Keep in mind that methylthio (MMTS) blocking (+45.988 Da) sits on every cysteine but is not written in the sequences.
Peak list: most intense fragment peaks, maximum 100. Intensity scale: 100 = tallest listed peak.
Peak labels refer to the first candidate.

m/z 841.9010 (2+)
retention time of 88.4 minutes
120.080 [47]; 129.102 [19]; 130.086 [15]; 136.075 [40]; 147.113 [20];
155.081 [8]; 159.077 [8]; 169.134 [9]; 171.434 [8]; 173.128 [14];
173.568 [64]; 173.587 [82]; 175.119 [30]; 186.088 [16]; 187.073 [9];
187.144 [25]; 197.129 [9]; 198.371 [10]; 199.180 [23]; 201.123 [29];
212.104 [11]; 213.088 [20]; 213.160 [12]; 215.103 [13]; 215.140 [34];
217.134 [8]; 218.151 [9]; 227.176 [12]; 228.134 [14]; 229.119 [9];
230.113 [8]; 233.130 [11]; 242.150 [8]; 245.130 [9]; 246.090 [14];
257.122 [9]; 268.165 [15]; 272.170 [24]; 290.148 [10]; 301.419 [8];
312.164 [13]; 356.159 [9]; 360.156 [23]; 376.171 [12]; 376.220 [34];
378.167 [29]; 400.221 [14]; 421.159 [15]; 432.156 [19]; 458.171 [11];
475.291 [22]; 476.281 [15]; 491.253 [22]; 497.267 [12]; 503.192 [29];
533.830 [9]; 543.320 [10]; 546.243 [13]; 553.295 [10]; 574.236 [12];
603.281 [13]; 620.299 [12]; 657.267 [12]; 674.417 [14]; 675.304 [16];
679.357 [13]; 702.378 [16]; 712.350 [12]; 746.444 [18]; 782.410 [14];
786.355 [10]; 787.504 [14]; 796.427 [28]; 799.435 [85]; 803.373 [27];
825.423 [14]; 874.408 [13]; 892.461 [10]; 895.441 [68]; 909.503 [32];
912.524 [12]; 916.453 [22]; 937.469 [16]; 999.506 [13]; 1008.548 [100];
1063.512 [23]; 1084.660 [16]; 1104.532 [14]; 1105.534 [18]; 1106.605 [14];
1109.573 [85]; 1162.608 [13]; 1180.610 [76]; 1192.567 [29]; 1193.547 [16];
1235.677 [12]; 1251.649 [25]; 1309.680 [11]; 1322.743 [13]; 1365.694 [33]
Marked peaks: y1 +K = 147.113, y2 +A = 218.151, y4 +SA = 376.220, y5 +V = 475.291, y8 +SAI = 746.444, y9 +C = 895.441, y11 +TI = 1109.573, y12 +A = 1180.610, y13 +A = 1251.649, y15 +GG = 1365.694, b2 +AD = 187.073, b5 +MGG = 432.156, b6 +A = 503.192, b7 +A = 574.236, y1-18 = 129.102, y1-17 = 130.086, y2-17 = 201.123, y12-18 = 1162.608, b8-18 = 657.267, a2 = 159.077, internal-GGA = 186.088, internal-SAA-18 = 212.104, internal-SAA = 230.113, internal-MGG = 246.090, internal-ICSA = 421.159
Peptide: ADMGGAATICSAIVSAAK (high, 99%)
PTMs: only the fixed ones; Chemical formula: C68H119N19O24S3; Monoisotopic mass: 1681.7837 Da; Explained intensity: 30%; Cleavages seen: 11 of 17; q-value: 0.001; Protein match: Cytosol aminopeptidase (Lap3, Q9CPY7); Organism: Mus musculus; Observed mass: 1681.787 Da; Residues whose order the peaks leave open: A1-D2, T8-I9, S11-I13, S15-A16

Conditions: The sample analysed here came from Mus musculus. Digestion of the proteins employed trypsin. The fragmentation method was HCD, and the measurements were made on Orbitrap Fusion ETD.